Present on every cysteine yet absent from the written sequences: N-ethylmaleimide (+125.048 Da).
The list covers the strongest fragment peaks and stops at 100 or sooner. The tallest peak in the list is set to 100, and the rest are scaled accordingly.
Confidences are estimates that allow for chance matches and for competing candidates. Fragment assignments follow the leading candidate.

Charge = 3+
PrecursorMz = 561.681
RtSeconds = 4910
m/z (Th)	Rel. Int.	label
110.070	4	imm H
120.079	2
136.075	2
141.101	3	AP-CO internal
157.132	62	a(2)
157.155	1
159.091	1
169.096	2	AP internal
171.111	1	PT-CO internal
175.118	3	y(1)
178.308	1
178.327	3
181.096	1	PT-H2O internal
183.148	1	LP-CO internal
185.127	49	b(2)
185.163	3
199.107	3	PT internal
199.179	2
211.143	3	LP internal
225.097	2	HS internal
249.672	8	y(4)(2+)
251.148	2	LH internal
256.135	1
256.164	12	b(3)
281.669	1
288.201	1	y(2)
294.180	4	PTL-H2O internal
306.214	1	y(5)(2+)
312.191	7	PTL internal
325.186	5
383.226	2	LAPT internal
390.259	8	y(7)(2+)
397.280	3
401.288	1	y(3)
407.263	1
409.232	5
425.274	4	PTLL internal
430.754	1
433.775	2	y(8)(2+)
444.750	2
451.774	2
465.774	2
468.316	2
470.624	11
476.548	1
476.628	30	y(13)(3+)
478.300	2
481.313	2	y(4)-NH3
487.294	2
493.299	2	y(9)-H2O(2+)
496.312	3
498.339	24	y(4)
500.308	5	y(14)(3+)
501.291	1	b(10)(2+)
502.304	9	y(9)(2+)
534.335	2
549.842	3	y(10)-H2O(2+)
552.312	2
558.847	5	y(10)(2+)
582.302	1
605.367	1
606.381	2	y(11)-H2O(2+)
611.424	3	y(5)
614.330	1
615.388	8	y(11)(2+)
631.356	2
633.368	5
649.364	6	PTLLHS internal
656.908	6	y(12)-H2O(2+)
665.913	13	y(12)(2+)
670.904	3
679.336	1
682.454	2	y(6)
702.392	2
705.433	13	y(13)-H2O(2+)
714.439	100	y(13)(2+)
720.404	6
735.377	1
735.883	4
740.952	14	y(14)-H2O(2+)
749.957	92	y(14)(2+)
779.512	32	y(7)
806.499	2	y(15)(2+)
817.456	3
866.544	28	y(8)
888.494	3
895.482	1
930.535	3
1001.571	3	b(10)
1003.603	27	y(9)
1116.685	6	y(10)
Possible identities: {"ALAPTLLHSPALPLLR": 0.99}
PTMs: none; Formula: C79H135N21O19; Stretches of unproven order: none

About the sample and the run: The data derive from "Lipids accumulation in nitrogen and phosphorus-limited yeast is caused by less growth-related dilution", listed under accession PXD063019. Species listed for the study: Yarrowia lipolytica and Rhodotorula toruloides. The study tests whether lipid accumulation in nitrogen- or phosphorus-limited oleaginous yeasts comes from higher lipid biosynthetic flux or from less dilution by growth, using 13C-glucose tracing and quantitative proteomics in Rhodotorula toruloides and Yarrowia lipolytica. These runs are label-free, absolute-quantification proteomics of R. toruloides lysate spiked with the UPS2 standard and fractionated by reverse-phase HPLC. Proteins were cut into peptides with trypsin. Tandem mass spectra were obtained by HCD.